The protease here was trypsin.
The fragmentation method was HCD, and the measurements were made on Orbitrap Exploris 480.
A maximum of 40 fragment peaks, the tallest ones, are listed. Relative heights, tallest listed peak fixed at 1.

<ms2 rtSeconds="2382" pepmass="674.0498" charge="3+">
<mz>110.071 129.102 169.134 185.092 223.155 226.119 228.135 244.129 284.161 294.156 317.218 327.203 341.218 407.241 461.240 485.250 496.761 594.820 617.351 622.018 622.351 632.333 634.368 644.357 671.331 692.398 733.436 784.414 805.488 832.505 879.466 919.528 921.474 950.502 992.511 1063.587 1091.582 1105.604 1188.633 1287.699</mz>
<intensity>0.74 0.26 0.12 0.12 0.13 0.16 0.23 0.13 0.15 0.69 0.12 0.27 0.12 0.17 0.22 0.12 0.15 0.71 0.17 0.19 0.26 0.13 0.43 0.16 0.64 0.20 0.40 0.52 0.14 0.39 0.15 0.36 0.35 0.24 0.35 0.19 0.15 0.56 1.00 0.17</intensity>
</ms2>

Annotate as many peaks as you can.
485.250: y3+ +YFR; 671.331: y4+ +W; 784.414: y5+ +I; 921.474: y6+ +H; 461.240: y6++; 992.511: y7+ +A; 496.761: y7++; 1091.582: y8+ +V; 1188.633: y9+ +P; 594.820: y9++; 1287.699: y10+ +V; 644.357: y10++; 622.018: y15+++; 294.156: b3+ +VGH; 407.241: b4+ +I; 634.368: b6+ +NL; 733.436: b7+ +V; 832.505: b8+ +V; 129.102: a2+; 228.135: IN internal; 327.203: NLV internal; 341.218: INL internal; 110.071: imm H; 622.351: y15+++ isotope

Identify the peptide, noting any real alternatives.
VGHINLVVPVAHIWYFR, probability 0.99